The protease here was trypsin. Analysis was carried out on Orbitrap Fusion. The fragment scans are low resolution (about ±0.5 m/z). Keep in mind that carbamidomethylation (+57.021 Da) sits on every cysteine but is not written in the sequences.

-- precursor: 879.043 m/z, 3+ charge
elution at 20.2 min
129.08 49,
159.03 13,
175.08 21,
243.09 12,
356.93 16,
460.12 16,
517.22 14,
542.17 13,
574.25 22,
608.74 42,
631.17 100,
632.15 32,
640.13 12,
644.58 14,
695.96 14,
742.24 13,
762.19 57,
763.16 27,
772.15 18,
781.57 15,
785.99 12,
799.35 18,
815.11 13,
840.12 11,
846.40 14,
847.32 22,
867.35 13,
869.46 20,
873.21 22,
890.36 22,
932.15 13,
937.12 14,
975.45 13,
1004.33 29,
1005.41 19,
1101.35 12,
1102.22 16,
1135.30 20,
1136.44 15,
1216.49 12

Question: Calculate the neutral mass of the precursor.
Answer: From (m/z − 1.00728) × 3 we get 2634.107 Da.

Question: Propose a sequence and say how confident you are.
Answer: VFWHNDSSGADVGQMNQMGGGGGGGGR (prob. 99%)

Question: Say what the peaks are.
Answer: 631.17: y9; 762.19: y10; 608.74: b11++; 632.15: y9 iso1; 1004.33: y12; 763.16: y10 iso1; 890.36: y11; 574.25: y8; 175.08: y1; 1135.30: y13; 1005.41: y12 iso1; 799.35: b6; 1102.22: y24++; 460.12: y6; 1136.44: y13 iso1; 517.22: y7; 742.24: b14-NH3++ or b14-H2O++; 159.03: Imm-W; 1101.35: b10; 1216.49: b11

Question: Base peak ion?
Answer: The signal at m/z 631.17 is annotated y9: the last 9 residues (GGGGGGGGR), charge 1+.

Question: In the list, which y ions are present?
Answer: y1, y6, y7, y8, y9, y10, y11, y12, y13 and y24.

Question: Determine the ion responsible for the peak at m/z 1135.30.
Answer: The annotation at m/z 1135.30 is y13, which stands for the last 13 residues (MNQMGGGGGGGGR), charge 1+.